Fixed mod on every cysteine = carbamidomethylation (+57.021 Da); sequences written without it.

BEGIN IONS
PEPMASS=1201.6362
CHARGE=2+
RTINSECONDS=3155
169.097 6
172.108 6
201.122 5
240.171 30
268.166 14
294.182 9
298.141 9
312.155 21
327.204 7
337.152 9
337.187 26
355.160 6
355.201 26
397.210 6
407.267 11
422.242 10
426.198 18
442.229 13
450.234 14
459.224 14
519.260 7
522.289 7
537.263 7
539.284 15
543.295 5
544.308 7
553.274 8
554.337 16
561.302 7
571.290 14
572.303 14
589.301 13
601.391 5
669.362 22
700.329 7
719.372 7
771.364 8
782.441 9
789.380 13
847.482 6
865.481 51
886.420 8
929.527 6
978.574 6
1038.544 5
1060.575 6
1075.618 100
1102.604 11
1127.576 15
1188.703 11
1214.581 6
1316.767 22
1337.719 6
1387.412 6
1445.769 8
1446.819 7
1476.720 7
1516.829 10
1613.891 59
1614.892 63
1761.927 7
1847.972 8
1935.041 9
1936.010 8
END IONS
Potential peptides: {"EAPGISSFPAEGAIPLPVDFLFK": "confident, 99%"}
Modified residues: none
Elemental formula: C115H172N24O32
Precursor mass error: +0.4 ppm
Share of listed intensity explained: 70%
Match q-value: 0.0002
Measured neutral mass: 2401.258 Da
Stretches of unproven order: E1-P3, S7-F8, A10-E11, G12-A13, P17-V18, F22-K23
Ions assigned: {"169.097": "int(AP)", "201.122": "int(IS)", "268.166": "int(PGI)", "294.182": "y2", "298.141": "b3", "312.155": "int(PVD)", "337.152": "b4-H2O", "355.160": "b4", "355.201": "int(PGIS)", "407.267": "y3", "426.198": "int(PAEGA)", "442.229": "int(PGISS)", "450.234": "b5-H2O", "459.224": "int(PVDF)", "537.263": "b6-H2O", "539.284": "int(PAEGAI)", "554.337": "y4", "589.301": "int(PGISSF)", "669.362": "y5", "771.364": "b8-H2O", "789.380": "b8", "847.482": "y7-H2O", "865.481": "y7", "886.420": "b9", "978.574": "y8", "1075.618": "y9", "1188.703": "y10", "1214.581": "b13", "1316.767": "y12", "1516.829": "y14", "1613.891": "y15", "1614.892": "y15 M+1", "1847.972": "y17", "1935.041": "y18"}

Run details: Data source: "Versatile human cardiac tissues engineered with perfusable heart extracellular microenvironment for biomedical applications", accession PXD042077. The sample was prepared from Sus scrofa domesticus. Recorded for this sample: material: decellularized heart extracellular matrix hydrogel. The digest was prepared with trypsin. Instrument: Q Exactive HF; fragmentation: HCD.